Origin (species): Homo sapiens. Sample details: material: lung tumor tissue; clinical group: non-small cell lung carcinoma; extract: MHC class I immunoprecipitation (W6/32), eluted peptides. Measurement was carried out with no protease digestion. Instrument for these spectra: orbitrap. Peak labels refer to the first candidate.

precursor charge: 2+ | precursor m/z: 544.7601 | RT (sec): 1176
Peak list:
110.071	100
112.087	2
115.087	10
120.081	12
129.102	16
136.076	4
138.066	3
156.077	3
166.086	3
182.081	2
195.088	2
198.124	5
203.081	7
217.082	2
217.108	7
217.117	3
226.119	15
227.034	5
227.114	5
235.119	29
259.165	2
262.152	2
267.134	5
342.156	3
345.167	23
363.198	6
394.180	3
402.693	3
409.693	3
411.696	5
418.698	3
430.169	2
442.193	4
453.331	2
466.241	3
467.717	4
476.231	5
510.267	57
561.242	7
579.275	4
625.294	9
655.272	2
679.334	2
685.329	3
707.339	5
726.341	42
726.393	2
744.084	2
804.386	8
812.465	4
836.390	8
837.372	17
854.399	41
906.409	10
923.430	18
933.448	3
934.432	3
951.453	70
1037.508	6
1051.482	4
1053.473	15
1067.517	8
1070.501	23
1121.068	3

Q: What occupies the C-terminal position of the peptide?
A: Phenylalanine, symbol F.

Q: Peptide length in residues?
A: The peptide is 9 residues long.

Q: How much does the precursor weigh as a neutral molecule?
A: Neutral mass: 1087.506 Da; formula: (m/z − 1.00728) × 2.

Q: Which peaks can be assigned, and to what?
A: y1 = 166.086, y2 = 267.134, y4 = 510.267, y5 = 625.294, y6 = 726.341, y7 = 854.399, y8 = 951.453, y8++ = 476.231, b2 = 235.119, b7++ = 411.696, b8 = 923.430, y7-H2O = 836.390, y7-NH3 = 837.372, y7-H2O++ = 418.698, y8-H2O = 933.448, y8-NH3 = 934.432, y8-NH3++ = 467.717, b2-H2O = 217.108, b3-H2O = 345.167, b5-H2O = 561.242, b7-H2O++ = 402.693, b8-NH3 = 906.409, int PQ-CO = 198.124, int TD = 217.082, int PQ = 226.119, int PQTD = 442.193, int PQTDSR = 685.329, immonium H = 110.071, immonium R-NH3 = 112.087, immonium F = 120.081

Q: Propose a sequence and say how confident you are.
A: HPQTDSRTF
Conf.: 0.99

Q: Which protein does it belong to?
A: Oxysterol-binding protein-related protein 5 (OSBPL5, Q9H0X9), residues 462 to 470.

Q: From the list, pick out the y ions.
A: y1, y2, y4, y5, y6, y7 and y8.

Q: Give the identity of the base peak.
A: mz=110.071; ion=immonium H; description=the immonium ion of histidine

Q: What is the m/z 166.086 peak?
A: The ion at m/z 166.086 is y1, corresponding to the last residue (F), charge 1+.